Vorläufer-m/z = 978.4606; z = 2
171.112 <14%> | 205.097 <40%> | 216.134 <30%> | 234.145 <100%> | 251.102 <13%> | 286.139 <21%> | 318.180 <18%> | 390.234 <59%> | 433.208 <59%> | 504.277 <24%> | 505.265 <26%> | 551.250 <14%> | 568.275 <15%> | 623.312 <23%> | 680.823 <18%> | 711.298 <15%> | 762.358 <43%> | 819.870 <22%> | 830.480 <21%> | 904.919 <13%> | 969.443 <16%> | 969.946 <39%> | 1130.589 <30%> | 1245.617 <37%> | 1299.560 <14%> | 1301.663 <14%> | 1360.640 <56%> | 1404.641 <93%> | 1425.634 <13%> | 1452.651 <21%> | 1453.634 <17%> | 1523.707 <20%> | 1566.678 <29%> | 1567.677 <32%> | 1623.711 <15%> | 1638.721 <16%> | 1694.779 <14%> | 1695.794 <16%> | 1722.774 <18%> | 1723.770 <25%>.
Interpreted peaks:
m/z 234.145: y_2 +SK
m/z 390.234: y_4 +GV
m/z 504.277: y_5 +N
m/z 830.480: y_8 +RAV
m/z 1130.589: y_11 +AND
m/z 1245.617: y_12 +D
m/z 623.312: y_12++
m/z 1360.640: y_13 +N(+0.98)
m/z 680.823: y_13++
m/z 1523.707: y_14 +Y
m/z 762.358: y_14++
m/z 1638.721: y_15 +D
m/z 819.870: y_15++
m/z 904.919: y_17++ +GL
m/z 205.097: b_2 +FG
m/z 318.180: b_3 +L
m/z 433.208: b_4 +D
m/z 711.298: b_6 +YN(+0.98)
m/z 1566.678: b_14
m/z 1623.711: b_15 +G
m/z 1722.774: b_16 +V
m/z 216.134: y_2-H2O
m/z 1694.779: a_16
m/z 969.443: precursor-H2O++
m/z 969.946: precursor-NH3++
m/z 171.112: int. GL
m/z 286.139: int. GLD
m/z 1567.677: b_14 iso1
m/z 1695.794: a_16 iso1
m/z 1723.770: b_16 iso1
Likeliest peptide: FGLDYN(+0.98)DANDRAVNGVSK
Assignment confidence: 99%
Other possibilities: nothing close
Mods: deamidation on N6; Theoretical neutral mass: 1954.9021 Da; Precursor mass error: +2.3 ppm; Matched intensity: 79%; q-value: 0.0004; Precursor neutral mass: 1954.907 Da

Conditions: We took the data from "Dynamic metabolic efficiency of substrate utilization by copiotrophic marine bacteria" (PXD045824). The study covers Alteromonas macleodii and Ruegeria pomeroyi DSS-3. The peptides result from digestion with trypsin. Acquisition instrument: Orbitrap Fusion.